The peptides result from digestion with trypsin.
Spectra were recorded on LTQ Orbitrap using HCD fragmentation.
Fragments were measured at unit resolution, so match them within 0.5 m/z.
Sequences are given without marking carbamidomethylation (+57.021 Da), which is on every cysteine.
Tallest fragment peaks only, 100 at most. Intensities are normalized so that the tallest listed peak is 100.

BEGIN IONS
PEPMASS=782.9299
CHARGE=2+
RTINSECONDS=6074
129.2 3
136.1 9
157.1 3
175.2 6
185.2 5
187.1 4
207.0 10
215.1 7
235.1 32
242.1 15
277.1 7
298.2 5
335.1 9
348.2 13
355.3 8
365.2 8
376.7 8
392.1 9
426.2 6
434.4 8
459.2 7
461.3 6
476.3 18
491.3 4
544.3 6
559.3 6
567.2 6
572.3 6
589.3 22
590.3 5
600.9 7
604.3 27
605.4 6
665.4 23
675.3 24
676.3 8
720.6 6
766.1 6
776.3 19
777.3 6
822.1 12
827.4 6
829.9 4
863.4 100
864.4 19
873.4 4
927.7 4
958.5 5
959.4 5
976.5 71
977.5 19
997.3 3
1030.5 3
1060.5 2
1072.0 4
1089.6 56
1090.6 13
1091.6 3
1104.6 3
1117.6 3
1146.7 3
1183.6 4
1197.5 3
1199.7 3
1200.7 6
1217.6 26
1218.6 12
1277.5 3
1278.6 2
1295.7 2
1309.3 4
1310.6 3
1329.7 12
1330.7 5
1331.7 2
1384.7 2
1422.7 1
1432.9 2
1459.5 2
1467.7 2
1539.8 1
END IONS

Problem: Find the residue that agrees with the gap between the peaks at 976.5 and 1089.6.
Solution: A residue mass of 113.1, that of leucine or isoleucine (L/I), matches the observed gap of 113.1.

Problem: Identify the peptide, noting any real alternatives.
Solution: YAIQLISTAGLVCR
Posterior probability: 0.99

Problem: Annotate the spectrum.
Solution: 157.1 -> y1-H2O | 175.2 -> y1 | 207.0 -> a2 | 235.1 -> b2 | 335.1 -> y2 | 348.2 -> b3 | 459.2 -> b4-NH3 | 476.3 -> b4 | 572.3 -> b5-NH3 | 589.3 -> b5 | 590.3 -> b5 isotope | 604.3 -> y5 | 605.4 -> y5 isotope | 675.3 -> y6 | 676.3 -> y6 isotope | 776.3 -> y7 | 777.3 -> y7 isotope | 863.4 -> y8 | 864.4 -> y8 isotope | 873.4 -> b8-NH3 | 958.5 -> y9-H2O | 976.5 -> y9 | 977.5 -> y9 isotope | 1089.6 -> y10 | 1090.6 -> y10 isotope | 1199.7 -> y11-H2O | 1200.7 -> y11-NH3 | 1217.6 -> y11 | 1218.6 -> y11 isotope | 1384.7 -> y13-NH3

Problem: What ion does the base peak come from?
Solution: Ion: y8. m/z: 863.4. Corresponds to the last 8 residues (STAGLVCR), charge 1+.

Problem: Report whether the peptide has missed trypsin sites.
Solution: Zero missed sites.

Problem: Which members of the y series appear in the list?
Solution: y1, y2, y5, y6, y7, y8, y9, y10 and y11.

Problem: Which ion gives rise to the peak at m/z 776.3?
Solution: m/z 776.3 represents y7, namely the last 7 residues (TAGLVCR), charge 1+.